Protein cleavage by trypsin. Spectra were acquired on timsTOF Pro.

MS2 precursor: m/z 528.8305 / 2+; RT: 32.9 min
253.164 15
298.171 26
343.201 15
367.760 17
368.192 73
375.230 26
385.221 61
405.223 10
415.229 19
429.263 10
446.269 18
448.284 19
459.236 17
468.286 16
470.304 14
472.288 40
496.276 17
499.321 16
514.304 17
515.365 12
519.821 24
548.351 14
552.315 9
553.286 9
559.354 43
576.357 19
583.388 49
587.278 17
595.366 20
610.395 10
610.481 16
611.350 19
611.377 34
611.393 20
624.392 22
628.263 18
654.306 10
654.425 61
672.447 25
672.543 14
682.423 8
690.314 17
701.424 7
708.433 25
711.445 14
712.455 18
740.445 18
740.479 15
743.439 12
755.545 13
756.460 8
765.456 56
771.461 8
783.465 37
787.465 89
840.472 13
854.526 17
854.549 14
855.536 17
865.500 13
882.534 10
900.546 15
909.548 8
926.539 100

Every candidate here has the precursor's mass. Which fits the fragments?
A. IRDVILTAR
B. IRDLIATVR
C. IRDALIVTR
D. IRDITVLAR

B
Matching the b and y ions to the spectrum gives 5 for A, 11 for B, 7 for C and 6 for D.

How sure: 0.99
What each peak is: y3+ at 375.230 | y4+ at 446.269 | y5+ at 559.354 | y6+ at 672.447 | y7+ at 787.465 | y8++ at 472.288 | b3+ at 385.221 | b5+ at 611.393 | b6+ at 682.423 | b7+ at 783.465 | b8+ at 882.534 | y6-H2O+ at 654.425 | y8-NH3+ at 926.539 | b2-NH3+ at 253.164 | b3-NH3+ at 368.192 | b7-H2O+ at 765.456 | b8-NH3+ at 865.500 | a5+ at 583.388 | a8+ at 854.549 | precursor-H2O++ at 519.821